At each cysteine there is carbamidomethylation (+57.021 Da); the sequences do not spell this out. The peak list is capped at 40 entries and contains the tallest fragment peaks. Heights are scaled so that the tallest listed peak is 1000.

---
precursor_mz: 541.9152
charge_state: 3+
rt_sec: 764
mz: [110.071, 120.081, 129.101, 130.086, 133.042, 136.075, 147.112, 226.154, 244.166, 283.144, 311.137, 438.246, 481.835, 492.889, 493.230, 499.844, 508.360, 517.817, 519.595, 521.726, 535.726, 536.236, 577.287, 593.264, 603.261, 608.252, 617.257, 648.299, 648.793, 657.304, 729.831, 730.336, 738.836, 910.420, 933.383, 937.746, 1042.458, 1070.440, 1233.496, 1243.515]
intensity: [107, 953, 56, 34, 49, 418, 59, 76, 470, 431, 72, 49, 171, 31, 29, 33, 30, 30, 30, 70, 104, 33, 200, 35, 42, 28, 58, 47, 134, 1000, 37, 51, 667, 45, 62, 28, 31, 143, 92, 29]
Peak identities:
  147.11 y1
  244.17 y2
  438.25 y4
  577.29 y10^2+
  657.30 y11^2+
  738.84 y12^2+
  492.89 y12^3+
  311.14 b2
  1243.52 b10
  129.10 y1-H2O
  130.09 y1-NH3
  226.15 y2-H2O
  648.30 y11-H2O^2+
  648.79 y11-NH3^2+
  729.83 y12-H2O^2+
  283.14 a2
  536.24 p-NH3^3+
  110.07 immonium H
  120.08 immonium F
  133.04 immonium C(cam)
  136.08 immonium Y
  730.34 y12-H2O^2+ iso1
Rank 1: FYCSRTQNEGHPK, 99%
Modified residues: only the fixed ones | Chemical formula: C69H102N22O22S | Calculated monoisotopic mass: 1622.7260 Da | Protein match: Peptidyl-prolyl cis-trans isomerase FKBP7 (FKBP7, Q9Y680) | Protein positions: 71-83 | Species: Homo sapiens | Neutral mass: 1622.724 Da

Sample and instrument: organism=Homo sapiens. Proteins were cut into peptides with trypsin. Fragmentation was carried out by HCD.